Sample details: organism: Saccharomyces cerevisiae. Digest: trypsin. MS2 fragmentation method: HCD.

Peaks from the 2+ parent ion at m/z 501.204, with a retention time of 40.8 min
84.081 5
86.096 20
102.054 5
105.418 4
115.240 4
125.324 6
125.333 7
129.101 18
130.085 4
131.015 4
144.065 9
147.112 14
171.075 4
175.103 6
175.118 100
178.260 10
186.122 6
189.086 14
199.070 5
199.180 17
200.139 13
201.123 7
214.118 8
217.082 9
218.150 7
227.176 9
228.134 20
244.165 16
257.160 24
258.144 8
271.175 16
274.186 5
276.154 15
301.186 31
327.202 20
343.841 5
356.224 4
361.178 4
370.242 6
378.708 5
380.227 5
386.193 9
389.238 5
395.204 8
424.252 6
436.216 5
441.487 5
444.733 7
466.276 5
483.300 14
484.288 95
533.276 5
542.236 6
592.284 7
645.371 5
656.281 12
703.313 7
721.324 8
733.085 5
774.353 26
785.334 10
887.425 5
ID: DTENM(ox)GYR (prob. 99%)
Calculated mass: 1000.3920 Da
Bond coverage: 5 of 7
Measured neutral mass: 1000.393 Da
Order not shown by the fragments: D1-T2, G6-Y7
Peak labels: 175.118 = y1, 395.204 = y3, 542.236 = y4, 656.281 = y5, 785.334 = y6, 217.082 = b2, 592.284 = y5-CH4SO, 721.324 = y6-CH4SO, 199.070 = b2-H2O, 189.086 = a2, 102.054 = imm. E